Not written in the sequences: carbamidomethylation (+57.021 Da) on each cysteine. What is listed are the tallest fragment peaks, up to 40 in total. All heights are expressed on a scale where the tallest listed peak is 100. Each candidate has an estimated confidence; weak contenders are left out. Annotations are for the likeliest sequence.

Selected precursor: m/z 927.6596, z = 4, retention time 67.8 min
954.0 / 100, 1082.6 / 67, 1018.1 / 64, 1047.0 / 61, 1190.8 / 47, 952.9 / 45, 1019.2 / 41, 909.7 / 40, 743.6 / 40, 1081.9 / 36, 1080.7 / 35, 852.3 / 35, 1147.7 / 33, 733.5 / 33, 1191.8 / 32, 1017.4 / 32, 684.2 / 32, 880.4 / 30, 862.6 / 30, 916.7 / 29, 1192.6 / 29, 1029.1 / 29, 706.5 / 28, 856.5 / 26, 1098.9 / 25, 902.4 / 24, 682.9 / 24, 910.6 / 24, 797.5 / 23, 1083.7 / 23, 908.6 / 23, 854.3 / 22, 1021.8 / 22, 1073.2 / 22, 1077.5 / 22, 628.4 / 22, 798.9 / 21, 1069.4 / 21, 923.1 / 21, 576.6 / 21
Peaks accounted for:
mz,ion
743.6,y7+
1029.1,y10+
852.3,y16++
1098.9,b11+
Best hit: AAQAQTGPEEDSGSSEEESDSEEEAETLAQVKPSGK
Certainty: highly likely, 90%
PTMs: none | Elemental formula: C148H235N41O70 | Explained intensity: 10% | Bond coverage: 4 of 35 | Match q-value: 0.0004 | Protein: Treacle protein (TCOF1, Q13428) | Cleavage: one end was not made by the enzyme

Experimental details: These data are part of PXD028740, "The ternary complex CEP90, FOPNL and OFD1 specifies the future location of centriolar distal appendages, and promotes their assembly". Origin (species): Homo sapiens. Conditions of this sample: strain: HEK293 Flp-In T-REx; material: centrosome-nucleus complexes; extract: streptavidin pull-down (BioID). The digesting enzyme was trypsin. The peptide ions were fragmented by CID; the mass spectrometer was Orbitrap Fusion. Expect fragment mass errors of up to 0.5 m/z.